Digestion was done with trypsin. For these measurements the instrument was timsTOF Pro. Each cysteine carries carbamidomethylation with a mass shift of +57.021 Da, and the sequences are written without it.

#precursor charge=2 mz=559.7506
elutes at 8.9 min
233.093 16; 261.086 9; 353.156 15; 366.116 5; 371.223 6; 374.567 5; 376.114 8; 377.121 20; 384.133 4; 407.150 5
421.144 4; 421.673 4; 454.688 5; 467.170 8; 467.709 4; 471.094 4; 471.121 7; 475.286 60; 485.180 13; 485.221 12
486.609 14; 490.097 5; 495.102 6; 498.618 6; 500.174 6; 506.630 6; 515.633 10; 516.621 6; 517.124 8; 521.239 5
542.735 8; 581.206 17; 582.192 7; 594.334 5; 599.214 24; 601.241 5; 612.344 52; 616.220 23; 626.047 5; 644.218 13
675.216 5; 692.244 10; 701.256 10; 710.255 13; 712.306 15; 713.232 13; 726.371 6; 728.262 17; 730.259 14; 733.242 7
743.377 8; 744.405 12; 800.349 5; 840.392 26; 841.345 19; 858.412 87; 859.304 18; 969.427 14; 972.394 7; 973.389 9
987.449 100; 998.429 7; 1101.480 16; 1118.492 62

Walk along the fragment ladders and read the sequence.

Precursor (2+) at m/z 559.7506: neutral mass 1117.487 Da.

For the y series, read from the C-terminus and start from water plus a proton (19.018):
y? 475.286: +456.268 = unidentified residues
y? 612.344: +137.058 = H
y? 743.377: +131.033 = M
y? 858.412: +115.035 = D
y? 987.449: +129.037 = E
From the final y ion to the whole peptide (MH+): 131.04 = M

The b series goes from the N-terminus, and its starting value is a proton (1.007):
b2 261.086: +260.079 = maybe E + M; order not shown
b3 376.114: +115.028 = D
b5 644.218: +268.104 = maybe H + M; order not shown
b7 859.304: +215.086 = maybe N + T, or Q + S; order not shown
b8 972.394: +113.090 = L/I
(MH+ - H2O) less the final b ion: 128.09 = K

Together the steps give MEDMH<215.086>LK, with each open stretch written as its mass. Leu and Ile weigh the same, so both are written L.

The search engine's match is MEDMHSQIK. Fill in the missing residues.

- SQ: calculated 215.091, observed 215.086
Total: 1117.490 Da calculated, 1117.487 Da from the precursor.

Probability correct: 0.99
Peak assignments: [(233.09, "a2"), (261.09, "b2"), (353.16, "internal HSQ"), (371.22, "y3-17"), (376.11, "b3"), (384.13, "internal DMH"), (421.14, "b7-18^2"), (475.29, "y4"), (485.22, "y8-18^2"), (594.33, "y5-18"), (612.34, "y5"), (616.22, "a5"), (644.22, "b5"), (713.23, "b6-18"), (726.37, "y6-17"), (743.38, "y6"), (840.39, "y7-18"), (858.41, "y7"), (859.30, "b7"), (969.43, "y8-18"), (972.39, "b8"), (987.45, "y8"), (1118.49, "precursor")]